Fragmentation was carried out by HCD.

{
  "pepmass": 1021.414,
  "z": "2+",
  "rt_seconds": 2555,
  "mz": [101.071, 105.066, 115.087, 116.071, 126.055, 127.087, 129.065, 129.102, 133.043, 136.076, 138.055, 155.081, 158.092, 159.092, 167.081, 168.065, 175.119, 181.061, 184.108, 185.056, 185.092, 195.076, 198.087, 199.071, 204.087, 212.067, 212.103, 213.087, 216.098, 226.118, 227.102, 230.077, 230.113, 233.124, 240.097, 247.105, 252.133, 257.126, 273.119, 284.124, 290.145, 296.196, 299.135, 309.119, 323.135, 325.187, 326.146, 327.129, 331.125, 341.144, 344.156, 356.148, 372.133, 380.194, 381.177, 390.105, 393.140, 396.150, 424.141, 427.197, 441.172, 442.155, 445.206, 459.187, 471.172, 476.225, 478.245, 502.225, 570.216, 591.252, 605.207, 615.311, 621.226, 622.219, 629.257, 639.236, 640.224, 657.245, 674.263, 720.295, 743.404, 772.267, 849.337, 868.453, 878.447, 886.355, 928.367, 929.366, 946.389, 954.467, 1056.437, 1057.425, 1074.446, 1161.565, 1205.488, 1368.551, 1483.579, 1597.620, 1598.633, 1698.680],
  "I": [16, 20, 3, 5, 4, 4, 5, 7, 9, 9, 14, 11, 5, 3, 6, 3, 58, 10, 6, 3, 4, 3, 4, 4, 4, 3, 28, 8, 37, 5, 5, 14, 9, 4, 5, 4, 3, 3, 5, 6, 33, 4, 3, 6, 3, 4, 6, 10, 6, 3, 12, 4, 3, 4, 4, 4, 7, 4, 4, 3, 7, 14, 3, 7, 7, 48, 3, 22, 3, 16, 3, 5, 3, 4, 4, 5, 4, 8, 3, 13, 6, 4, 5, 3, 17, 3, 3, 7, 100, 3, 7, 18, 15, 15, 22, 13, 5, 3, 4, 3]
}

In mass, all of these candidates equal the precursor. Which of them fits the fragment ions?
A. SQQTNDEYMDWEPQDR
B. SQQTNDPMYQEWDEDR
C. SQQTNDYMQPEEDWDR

C fits best.

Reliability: high, 99%
Fragment ions: 101.071 [immonium Q], 136.076 [immonium Y], 158.092 [y1-NH3], 159.092 [immonium W], 175.119 [y1], 198.087 [b2-H2O], 199.071 [b2-NH3], 212.103 [int. QT-H2O], 216.098 [b2], 226.118 [int. QP], 227.102 [int. PE], 230.077 [int. ND], 230.113 [int. QT], 257.126 [int. QQ], 273.119 [y2-NH3], 290.145 [y2], 326.146 [b3-H2O], 327.129 [b3-NH3], 331.125 [int. TND], 344.156 [b3], 356.148 [int. PEE], 393.140 [int. NDY], 427.197 [b4-H2O], 445.206 [b4], 459.187 [int. QTND], 471.172 [int. PEED], 476.225 [y3], 591.252 [y4], 657.245 [b6-NH3], 720.295 [y5], 849.337 [y6], 929.366 [y7-NH3], 946.389 [y7], 1056.437 [y8-H2O], 1057.425 [y8-NH3], 1074.446 [y8], 1205.488 [y9], 1368.551 [y10], 1483.579 [y11], 1597.620 [y12], 1598.633 [y12 isotope], 1698.680 [y13]